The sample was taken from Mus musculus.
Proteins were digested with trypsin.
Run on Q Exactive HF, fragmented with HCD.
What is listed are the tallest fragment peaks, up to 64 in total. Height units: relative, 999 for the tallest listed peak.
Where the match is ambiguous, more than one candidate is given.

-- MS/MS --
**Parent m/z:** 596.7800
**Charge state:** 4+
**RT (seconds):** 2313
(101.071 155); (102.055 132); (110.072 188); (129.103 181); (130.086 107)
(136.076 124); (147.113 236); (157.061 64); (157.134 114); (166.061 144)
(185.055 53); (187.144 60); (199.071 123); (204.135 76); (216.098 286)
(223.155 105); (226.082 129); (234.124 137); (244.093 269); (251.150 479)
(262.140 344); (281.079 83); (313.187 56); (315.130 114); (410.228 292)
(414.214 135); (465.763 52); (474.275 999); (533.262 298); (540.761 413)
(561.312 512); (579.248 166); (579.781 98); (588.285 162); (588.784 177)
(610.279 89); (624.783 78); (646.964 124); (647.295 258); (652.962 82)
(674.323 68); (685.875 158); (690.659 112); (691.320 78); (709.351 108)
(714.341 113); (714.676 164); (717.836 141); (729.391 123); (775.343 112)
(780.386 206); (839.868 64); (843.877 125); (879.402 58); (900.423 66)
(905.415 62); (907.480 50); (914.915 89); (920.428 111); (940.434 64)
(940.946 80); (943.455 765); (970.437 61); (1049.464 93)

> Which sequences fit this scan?
NEAIQAAHDSVAQEGQCRVDDK (99%)

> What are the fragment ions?
| m/z | ion |
|---|---|
| 101.071 | imm(Q) |
| 102.055 | imm(E) |
| 110.072 | imm(H) |
| 129.103 | y1-H2O |
| 130.086 | y1-NH3 |
| 147.113 | y1 |
| 216.098 | a2 |
| 226.082 | b2-H2O |
| 244.093 | b2 |
| 262.140 | y2 |
| 313.187 | AIQ internal |
| 315.130 | b3 |
| 610.279 | y17+++ |
| 624.783 | y11++ |
| 652.962 | y18+++ |
| 674.323 | y12++ |
| 690.659 | y19+++ |
| 714.341 | y20+++ |
| 714.676 | y20+++ 13C |
| 717.836 | y13++ |
| 775.343 | y14++ |
| 843.877 | y15++ |
| 879.402 | y16++ |
| 914.915 | y17++ |
| 920.428 | y8 |
| 970.437 | y18-NH3++ |
| 1049.464 | y9 |
Likely co-fragmented peptide: LHYAFQTEGK, charge 2, m/z 597.30; its peaks: y2 204.135, b2 251.150, b3 414.214, y6 709.351, y7 780.386, y8 943.455